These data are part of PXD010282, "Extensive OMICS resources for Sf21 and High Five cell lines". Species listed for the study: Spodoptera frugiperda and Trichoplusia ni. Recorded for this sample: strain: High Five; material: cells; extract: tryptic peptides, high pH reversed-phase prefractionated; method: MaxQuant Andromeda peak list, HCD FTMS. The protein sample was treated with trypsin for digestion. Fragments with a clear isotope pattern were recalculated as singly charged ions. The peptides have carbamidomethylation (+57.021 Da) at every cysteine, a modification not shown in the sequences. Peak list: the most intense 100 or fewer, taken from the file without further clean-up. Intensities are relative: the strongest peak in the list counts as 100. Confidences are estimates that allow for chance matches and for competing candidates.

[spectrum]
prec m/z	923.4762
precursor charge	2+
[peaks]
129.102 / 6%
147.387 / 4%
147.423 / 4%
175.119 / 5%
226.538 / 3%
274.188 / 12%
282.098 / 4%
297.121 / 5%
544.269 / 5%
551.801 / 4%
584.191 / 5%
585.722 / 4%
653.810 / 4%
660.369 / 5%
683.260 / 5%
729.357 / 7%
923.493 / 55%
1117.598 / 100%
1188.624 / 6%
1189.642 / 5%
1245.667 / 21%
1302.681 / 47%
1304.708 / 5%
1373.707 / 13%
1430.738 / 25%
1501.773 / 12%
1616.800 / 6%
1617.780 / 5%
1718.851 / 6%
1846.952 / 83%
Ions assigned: 175.119 -> y1 | 274.188 -> y2 | 1117.598 -> y10 | 1188.624 -> y11 | 1245.667 -> y12 | 1302.681 -> y13 | 1373.707 -> y14 | 1430.738 -> y15 | 1501.773 -> y16 | 1616.800 -> y17 | 544.269 -> b6 | 729.357 -> b9
Best hit: KTDAGAGGAPSAQFLAEVR (0.99)
Theoretical neutral mass: 1844.9381 Da | Cleavages seen: 10 of 18 | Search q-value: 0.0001 | Organism: Trichoplusia ni | Residues the ladder does not order: K1-T2, P10-E17